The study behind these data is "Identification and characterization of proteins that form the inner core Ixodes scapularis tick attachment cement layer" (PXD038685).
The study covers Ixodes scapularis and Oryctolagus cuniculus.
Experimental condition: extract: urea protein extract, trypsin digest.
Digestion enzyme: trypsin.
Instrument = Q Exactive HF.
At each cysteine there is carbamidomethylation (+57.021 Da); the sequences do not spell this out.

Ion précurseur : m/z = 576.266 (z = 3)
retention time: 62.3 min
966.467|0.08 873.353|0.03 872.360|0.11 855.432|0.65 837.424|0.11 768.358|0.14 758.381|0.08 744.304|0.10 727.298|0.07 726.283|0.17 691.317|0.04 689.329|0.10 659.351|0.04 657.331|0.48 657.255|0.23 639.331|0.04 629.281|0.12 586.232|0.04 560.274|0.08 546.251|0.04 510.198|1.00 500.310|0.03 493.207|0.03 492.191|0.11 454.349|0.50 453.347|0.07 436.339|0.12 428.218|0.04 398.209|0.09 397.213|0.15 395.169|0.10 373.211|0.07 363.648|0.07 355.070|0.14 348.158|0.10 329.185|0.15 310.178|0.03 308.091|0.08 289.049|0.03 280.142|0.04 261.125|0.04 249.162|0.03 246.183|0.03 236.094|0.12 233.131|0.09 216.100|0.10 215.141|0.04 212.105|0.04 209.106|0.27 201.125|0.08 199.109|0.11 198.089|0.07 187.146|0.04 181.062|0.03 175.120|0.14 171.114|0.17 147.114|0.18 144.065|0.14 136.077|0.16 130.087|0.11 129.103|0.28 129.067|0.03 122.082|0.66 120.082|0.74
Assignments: y1 +K at 147.114; y2 +Y at 310.178; y3 +S at 397.213; y3++ at 199.109; y4 +Y at 560.274; y5 +P at 657.331; y6 +T at 758.381; y7 +P at 855.432; y7++ at 428.218; b2 +HA at 209.106; b3 +A at 280.142; b4 +D at 395.169; b4++ at 198.089; b5 +D at 510.198; b7 +FS at 744.304; b8 +Q at 872.360; y1-H2O at 129.103; y1-NH3 at 130.087; y7-H2O at 837.424; y8-NH3 at 966.467; b5-H2O at 492.191; b7-H2O at 726.283; b7-H2O++ at 363.648; internal-SQ at 216.100; internal-PY-CO at 233.131; internal-PY at 261.125; internal-PYS at 348.158; imm F at 120.082; imm Y at 136.077
Match: HAADDFSQPTPYSYK
Assignment confidence: firm
Modifications: none | Molecular formula: C78H107N19O26 | Calculated mass: 1725.7635 Da | Matched intensity: 60% | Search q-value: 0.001 | Protein: Cuticle protein, putative (IscW_ISCW017293, B7PA51) | Species: Ixodes scapularis | Order taken from the database: H1-A2, F6-S7